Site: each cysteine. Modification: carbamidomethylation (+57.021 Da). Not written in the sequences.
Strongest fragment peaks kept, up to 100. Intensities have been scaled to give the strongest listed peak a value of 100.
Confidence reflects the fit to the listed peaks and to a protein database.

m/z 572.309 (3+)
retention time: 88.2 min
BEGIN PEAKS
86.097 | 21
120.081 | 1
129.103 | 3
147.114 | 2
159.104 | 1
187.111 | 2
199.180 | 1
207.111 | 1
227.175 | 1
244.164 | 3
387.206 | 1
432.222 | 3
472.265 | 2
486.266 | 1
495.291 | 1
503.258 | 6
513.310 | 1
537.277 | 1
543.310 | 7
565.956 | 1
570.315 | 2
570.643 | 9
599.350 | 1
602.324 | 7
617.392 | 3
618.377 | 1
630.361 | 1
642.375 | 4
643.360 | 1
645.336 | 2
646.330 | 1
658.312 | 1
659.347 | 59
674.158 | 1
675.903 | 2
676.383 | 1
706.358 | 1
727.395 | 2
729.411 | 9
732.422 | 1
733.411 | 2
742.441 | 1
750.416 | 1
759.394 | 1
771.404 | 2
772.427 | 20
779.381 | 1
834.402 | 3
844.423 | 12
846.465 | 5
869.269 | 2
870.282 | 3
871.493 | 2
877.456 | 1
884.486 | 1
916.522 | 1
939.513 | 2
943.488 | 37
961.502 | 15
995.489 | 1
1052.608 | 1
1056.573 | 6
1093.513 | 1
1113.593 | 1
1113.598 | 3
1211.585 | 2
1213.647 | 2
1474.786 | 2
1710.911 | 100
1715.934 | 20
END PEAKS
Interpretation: VGDKLMEAVIGVAEQR
Est. probability: 0.90
Molecular formula: C73H127N21O24S
Share of listed intensity explained: 43%
Neutral mass: 1713.905 Da
Residues whose order the peaks leave open: V1-L5, M6-A8, E14-R16
Labelled peaks: 659.347 (y6), 943.488 (b9), 86.097 (imm(L/I)), 772.427 (y7), 844.423 (b8), 602.324 (y5), 1056.573 (b10), 503.258 (y4), 129.103 (a2), 432.222 (y3), 1113.598 (b11), 771.404 (y14-NH3^2+), 871.493 (y8), 495.291 (b5-H2O), 513.310 (b5)

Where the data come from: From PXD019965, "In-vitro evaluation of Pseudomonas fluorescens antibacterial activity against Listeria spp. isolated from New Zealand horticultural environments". Organism of origin: Pseudomonas fluorescens. Sample conditions: material: cells; medium: BHI broth; time: 24 h growth; extract: whole-cell lysate, tryptic digest. Proteolysis: trypsin. The instrument in this experiment was TripleTOF 6600.